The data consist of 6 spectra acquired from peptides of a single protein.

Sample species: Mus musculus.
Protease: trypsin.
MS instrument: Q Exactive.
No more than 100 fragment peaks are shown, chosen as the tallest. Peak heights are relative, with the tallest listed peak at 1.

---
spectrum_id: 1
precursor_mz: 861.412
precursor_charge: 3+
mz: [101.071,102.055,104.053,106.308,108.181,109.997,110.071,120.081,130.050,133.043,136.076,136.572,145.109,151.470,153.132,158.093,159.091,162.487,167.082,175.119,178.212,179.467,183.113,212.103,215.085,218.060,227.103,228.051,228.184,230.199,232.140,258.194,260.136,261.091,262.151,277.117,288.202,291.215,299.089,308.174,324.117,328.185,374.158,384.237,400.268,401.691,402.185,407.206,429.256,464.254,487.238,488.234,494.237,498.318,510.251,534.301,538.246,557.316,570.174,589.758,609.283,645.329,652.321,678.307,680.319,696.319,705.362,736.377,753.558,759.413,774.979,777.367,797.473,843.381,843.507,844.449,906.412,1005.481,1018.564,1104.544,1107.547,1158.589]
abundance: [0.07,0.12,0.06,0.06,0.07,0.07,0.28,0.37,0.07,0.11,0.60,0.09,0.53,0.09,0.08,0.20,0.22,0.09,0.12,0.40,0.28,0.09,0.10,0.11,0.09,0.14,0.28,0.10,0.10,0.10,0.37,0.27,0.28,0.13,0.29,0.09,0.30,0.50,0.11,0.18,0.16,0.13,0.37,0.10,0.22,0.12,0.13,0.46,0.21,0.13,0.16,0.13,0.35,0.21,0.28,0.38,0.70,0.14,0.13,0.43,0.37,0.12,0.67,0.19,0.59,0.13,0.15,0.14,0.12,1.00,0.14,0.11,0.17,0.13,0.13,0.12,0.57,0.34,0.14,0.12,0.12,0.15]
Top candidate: [+144.1021]-YEGWPEVVEMEGC[+57.0215]IPQK[+144.1021]QD
How sure: 99%
Lower-ranked matches: none in contention
Marked peaks: 101.071 immonium Q, 102.055 immonium E, 104.053 immonium M, 133.043 immonium C(cam), 136.076 immonium Y, 145.109 whole tag, 159.091 immonium W, 308.174 b1, 328.185 int(EVV), 494.237 b3, 498.318 int(PQK[+144.1021]), 534.301 y3, 645.329 y4-NH3, 652.321 a4, 680.319 b4, 759.413 y5, 777.367 b5, 906.412 b6, 1005.481 b7, 1104.544 b8

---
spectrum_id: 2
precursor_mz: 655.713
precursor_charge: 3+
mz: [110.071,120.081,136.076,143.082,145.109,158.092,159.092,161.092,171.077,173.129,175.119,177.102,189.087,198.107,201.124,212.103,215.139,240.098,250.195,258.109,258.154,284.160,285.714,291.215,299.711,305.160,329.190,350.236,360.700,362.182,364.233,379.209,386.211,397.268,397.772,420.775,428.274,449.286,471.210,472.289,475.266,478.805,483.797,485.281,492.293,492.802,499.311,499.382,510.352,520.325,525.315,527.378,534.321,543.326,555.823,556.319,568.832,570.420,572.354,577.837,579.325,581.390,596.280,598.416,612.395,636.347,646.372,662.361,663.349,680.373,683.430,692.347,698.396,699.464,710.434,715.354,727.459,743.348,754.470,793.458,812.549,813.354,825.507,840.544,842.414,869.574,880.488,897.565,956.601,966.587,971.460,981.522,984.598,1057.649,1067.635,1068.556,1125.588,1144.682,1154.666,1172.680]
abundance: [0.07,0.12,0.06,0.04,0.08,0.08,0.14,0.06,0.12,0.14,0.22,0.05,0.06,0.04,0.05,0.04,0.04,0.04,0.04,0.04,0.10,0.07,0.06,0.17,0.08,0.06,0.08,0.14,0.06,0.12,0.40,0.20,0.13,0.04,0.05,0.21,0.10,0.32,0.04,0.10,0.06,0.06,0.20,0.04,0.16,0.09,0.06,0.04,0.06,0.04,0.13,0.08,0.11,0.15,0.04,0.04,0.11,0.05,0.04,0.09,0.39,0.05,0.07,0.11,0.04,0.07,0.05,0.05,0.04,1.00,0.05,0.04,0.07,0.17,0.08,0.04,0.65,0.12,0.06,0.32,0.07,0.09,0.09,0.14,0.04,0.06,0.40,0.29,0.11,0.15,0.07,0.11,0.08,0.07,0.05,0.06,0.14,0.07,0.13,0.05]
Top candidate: [+144.1021]-RLIAELGSTSITSLGFR
How sure: 99%
Lower-ranked matches: none in contention
Marked peaks: 120.081 immonium F, 145.109 whole tag, 158.092 y1-NH3, 161.092 int(ST-CO), 171.077 int(ST-H2O), 173.129 int(SI-CO), 175.119 y1, 189.087 int(ST), 201.124 int(SI), 215.139 int(IT), 299.711 b4²⁺, 305.160 y2-NH3, 362.182 y3-NH3, 364.233 b5²⁺, 379.209 y3, 397.268 b2-NH3, 420.775 b6²⁺, 449.286 b7²⁺, 475.266 y4-NH3, 483.797 b8-H2O²⁺, 492.293 y4, 492.802 b8²⁺, 499.382 a3, 510.352 b3-NH3, 527.378 b3, 534.321 b9-H2O²⁺, 543.326 b9²⁺, 570.420 a4, 577.837 b10-H2O²⁺, 579.325 y5, 581.390 b4-NH3, 598.416 b4, 662.361 y6-H2O, 663.349 y6-NH3, 680.373 y6, 699.464 a5, 710.434 b5-NH3, 727.459 b5, 793.458 y7, 812.549 a6, 840.544 b6, 869.574 a7, 880.488 y8, 897.565 b7, 956.601 a8, 966.587 b8-H2O, 984.598 b8, 1067.635 b9-H2O, 1125.588 y11, 1144.682 a10, 1154.666 b10-H2O, 1172.680 b10

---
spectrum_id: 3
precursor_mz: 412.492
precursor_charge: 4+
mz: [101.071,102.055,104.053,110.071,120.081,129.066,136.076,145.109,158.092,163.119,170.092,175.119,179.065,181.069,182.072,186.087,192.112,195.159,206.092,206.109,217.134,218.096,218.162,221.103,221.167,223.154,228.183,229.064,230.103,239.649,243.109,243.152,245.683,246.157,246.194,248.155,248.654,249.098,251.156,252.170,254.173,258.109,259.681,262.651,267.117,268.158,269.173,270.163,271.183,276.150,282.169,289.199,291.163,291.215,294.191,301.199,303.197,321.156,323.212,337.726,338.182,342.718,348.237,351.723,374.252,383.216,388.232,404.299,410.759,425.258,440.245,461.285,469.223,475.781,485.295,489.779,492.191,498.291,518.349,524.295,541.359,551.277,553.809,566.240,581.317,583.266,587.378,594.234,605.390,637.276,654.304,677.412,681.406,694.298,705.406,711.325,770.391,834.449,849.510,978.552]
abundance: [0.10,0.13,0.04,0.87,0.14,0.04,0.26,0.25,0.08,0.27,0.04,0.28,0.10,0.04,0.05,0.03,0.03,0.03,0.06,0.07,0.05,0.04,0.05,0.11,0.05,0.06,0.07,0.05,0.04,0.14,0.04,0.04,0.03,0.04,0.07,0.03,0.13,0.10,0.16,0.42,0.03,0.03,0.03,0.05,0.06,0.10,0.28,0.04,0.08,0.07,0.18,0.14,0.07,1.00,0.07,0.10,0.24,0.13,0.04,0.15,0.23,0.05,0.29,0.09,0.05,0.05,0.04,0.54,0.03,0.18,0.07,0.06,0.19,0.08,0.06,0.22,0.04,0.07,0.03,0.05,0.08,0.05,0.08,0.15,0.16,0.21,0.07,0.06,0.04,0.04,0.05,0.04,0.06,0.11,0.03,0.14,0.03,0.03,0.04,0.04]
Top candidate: [+144.1021]-TK[+144.1021]SPFEQHIK[+144.1021]
How sure: 90%
Lower-ranked matches: none in contention
Marked peaks: 101.071 immonium Q, 102.055 immonium E, 110.071 immonium H, 120.081 immonium F, 145.109 whole tag, 218.162 a1, 246.157 b1, 259.681 b2²⁺, 271.183 y3²⁺, 291.215 y1, 294.191 b3-H2O²⁺, 303.197 b3²⁺, 342.718 b4-H2O²⁺, 351.723 b4²⁺, 404.299 y2, 425.258 b5²⁺, 489.779 b6²⁺, 541.359 y3, 553.809 b7²⁺, 587.378 b3-H2O, 605.390 b3, 849.510 b5, 978.552 b6

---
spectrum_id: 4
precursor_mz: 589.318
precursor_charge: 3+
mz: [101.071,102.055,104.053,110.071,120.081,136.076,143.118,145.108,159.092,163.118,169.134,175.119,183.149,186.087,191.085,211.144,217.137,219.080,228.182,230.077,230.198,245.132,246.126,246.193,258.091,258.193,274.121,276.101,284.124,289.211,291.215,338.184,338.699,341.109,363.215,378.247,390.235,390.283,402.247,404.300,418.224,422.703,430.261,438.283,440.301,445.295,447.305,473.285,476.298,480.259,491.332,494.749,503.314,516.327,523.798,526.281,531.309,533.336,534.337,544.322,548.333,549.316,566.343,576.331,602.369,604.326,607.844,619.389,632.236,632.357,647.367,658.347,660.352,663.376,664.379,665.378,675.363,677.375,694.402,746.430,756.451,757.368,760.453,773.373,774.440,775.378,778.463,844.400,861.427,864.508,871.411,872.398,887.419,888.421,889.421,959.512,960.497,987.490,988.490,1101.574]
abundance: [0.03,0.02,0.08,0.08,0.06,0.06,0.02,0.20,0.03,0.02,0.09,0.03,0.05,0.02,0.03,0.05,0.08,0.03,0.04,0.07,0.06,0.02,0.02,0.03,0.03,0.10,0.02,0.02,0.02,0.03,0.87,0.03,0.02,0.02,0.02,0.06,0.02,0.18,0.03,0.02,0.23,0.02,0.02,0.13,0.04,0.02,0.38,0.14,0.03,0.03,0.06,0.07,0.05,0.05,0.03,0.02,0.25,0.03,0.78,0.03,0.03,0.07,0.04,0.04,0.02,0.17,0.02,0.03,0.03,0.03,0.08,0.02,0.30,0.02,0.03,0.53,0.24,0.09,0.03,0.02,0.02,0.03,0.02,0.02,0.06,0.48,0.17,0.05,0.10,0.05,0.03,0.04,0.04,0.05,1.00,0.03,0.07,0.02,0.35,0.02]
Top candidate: [+144.1021]-IC[+57.0215]LEDNVLMSGVK[+144.1021]
How sure: 99%
Lower-ranked matches: none in contention
Marked peaks: 102.055 immonium E, 104.053 immonium M, 145.108 whole tag, 191.085 int(MS-CO), 217.137 int(LM-CO), 219.080 int(MS), 230.077 int(DN), 230.198 a1, 245.132 int(LM), 246.126 int(C[+57.0215]L-CO), 258.091 int(MSG-H2O), 258.193 b1, 274.121 int(C[+57.0215]L), 276.101 int(MSG), 291.215 y1, 390.283 y2, 418.224 b2, 430.261 y7-H2O²⁺, 447.305 y3, 503.314 a3, 516.327 y4-H2O, 531.309 b3, 534.337 y4, 632.357 a4, 647.367 y5-H2O, 660.352 b4, 665.378 y5, 757.368 b5-H2O, 760.453 y6-H2O, 775.378 b5, 778.463 y6, 861.427 a6, 871.411 b6-H2O, 872.398 b6-NH3, 889.421 b6, 960.497 a7, 988.490 b7, 1101.574 b8

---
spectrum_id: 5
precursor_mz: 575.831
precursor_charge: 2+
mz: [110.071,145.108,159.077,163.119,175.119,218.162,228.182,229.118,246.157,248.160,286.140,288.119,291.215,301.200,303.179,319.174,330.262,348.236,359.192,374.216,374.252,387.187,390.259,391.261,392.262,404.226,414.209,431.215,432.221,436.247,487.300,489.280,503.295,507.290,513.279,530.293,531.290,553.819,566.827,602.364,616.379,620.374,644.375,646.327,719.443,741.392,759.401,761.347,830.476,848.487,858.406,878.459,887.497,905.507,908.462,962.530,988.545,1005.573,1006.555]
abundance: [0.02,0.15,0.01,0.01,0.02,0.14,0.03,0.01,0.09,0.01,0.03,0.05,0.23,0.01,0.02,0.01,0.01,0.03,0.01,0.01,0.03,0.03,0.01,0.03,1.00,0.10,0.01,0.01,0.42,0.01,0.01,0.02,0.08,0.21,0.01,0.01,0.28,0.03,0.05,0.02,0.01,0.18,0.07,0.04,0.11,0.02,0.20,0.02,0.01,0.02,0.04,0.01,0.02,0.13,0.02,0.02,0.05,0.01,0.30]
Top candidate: [+144.1021]-TGEVIDTK[+144.1021]
How sure: 99%
Lower-ranked matches: none in contention
Marked peaks: 145.108 whole tag, 218.162 a1, 229.118 int(EV), 246.157 b1, 286.140 int(GEV), 291.215 y1, 303.179 b2, 374.252 y2-H2O, 392.262 y2, 404.226 a3, 414.209 b3-H2O, 432.221 b3, 489.280 y3-H2O, 503.295 a4, 507.290 y3, 513.279 b4-H2O, 531.290 b4, 566.827 parent-H2O²⁺, 602.364 y4-H2O, 616.379 a5, 620.374 y4, 644.375 b5, 719.443 y5, 741.392 b6-H2O, 759.401 b6, 830.476 y6-H2O, 848.487 y6, 887.497 y7-H2O, 905.507 y7

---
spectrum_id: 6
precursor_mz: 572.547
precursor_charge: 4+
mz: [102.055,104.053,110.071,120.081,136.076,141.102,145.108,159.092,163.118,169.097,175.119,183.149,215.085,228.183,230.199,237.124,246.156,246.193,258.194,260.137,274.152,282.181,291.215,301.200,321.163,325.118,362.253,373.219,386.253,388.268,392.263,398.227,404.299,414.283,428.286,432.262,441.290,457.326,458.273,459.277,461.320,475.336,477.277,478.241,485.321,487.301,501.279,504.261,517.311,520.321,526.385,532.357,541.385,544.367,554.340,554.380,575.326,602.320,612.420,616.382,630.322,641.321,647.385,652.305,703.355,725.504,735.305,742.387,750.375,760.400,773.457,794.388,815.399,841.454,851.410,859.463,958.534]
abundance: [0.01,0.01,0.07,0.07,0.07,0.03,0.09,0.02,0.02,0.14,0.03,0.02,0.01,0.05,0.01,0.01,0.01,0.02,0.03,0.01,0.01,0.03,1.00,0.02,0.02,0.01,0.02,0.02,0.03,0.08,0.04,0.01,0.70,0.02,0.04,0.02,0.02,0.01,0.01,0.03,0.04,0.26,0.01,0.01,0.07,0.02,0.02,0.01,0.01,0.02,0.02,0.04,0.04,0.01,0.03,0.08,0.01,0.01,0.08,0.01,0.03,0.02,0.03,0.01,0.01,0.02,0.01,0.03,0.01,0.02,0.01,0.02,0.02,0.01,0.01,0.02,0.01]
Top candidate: [+144.1021]-TIQDGTVVLMATYDDGATK[+144.1021]
How sure: 99%
Lower-ranked matches: none in contention
Marked peaks: 104.053 immonium M, 136.076 immonium Y, 145.108 whole tag, 246.156 b1, 291.215 y1, 392.263 y2, 487.301 b3, 520.321 y4, 742.387 b6-H2O, 750.375 y6, 760.400 b6, 841.454 b7-H2O, 859.463 b7, 958.534 b8

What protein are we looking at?
Protein FAM3C (Fam3c, Q91VU0).

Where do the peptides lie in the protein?
ICLEDNVLMSGVK (85-97), TGEVIDTK (113-120), TIQDGTVVLMATYDDGATK (138-156), RLIAELGSTSITSLGFR (163-179), TKSPFEQHIK (192-201), YEGWPEVVEMEGCIPQKQD (209-227).

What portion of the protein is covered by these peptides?
38% of the sequence (86 out of 227 residues).